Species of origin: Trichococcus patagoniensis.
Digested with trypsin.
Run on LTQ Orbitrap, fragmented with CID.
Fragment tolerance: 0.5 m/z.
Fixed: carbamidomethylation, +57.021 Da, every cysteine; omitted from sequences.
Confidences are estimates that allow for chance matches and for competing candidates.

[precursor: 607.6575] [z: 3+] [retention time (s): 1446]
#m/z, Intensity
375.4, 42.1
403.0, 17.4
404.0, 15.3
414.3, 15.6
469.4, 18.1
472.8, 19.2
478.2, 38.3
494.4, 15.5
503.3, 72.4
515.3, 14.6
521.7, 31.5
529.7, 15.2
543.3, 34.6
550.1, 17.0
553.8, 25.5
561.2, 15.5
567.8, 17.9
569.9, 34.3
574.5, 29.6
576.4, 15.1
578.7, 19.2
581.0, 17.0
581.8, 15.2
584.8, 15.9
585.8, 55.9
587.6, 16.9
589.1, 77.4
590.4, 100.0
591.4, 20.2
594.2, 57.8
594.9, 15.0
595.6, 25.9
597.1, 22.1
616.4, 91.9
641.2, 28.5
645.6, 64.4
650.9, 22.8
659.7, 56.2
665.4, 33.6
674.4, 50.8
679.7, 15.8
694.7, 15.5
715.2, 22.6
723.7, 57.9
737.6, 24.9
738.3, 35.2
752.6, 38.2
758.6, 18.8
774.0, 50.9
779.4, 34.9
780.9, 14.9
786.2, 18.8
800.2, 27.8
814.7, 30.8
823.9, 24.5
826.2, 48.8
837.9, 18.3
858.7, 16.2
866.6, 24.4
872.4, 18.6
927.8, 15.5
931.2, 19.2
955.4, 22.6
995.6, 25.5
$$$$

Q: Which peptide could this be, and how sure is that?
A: NKIDVAGQESYIQTVR
Reliability: very high, 99%
Runners-up: n/a

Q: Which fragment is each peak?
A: {"375.4": "y3 +TVR", "503.3": "y4 +Q", "616.4": "y5 +I", "779.4": "y6 +Y", "866.6": "y7 +S", "995.6": "y8 +E", "569.9": "y15+++", "826.2": "b8", "955.4": "b9 +E", "478.2": "b9++", "521.7": "b10++ +S", "659.7": "b12++ +YI", "723.7": "b13++ +Q", "823.9": "b15++ +TV"}

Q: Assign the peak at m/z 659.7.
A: For m/z 659.7, the assignment is b12++: the first 12 residues (NKIDVAGQESYI), charge 2+.

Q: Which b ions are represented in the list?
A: b8, b9, b10, b12, b13 and b15.

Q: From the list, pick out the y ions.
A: y3, y4, y5, y6, y7, y8 and y15.